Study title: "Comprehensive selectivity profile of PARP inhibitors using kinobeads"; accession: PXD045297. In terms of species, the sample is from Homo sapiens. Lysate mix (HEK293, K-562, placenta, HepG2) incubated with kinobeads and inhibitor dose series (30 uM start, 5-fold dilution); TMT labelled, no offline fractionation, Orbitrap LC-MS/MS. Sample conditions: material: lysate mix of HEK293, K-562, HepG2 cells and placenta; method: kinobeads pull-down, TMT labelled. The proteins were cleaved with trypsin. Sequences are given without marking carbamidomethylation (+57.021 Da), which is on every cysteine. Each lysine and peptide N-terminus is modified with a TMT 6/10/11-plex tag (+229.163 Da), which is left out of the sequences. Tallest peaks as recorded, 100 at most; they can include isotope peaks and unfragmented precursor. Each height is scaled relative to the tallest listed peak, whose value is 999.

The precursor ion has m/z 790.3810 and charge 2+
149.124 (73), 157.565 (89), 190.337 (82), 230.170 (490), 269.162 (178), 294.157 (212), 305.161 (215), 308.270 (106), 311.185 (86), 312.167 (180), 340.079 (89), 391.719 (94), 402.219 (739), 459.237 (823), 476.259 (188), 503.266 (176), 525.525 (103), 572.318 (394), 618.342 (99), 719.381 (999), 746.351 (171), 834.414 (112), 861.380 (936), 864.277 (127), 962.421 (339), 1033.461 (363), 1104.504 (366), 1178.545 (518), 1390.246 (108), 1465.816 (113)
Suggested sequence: GDTGGEDTAAPGRF [secure]
Molecular formula: C63[13C]4H103N18[15N]O25; Calculated mass: 1578.7477 Da; Precursor mass error: -0.2 ppm; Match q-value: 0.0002; Protein: dCTP pyrophosphatase 1 (DCTPP1, Q9H773); Position in protein: 10-23; Taxon: Homo sapiens
Fragment annotation:
m/z 719.381: y7
m/z 861.380: b7
m/z 459.237: y4-17
m/z 402.219: b2
m/z 1178.545: y12
m/z 230.170: whole tag
m/z 1104.504: b10
m/z 1033.461: b9
m/z 962.421: b8
m/z 305.161: y2-17
m/z 476.259: y4
m/z 503.266: b3
m/z 746.351: b6
m/z 834.414: y8
m/z 618.342: y6
m/z 311.185: int PGR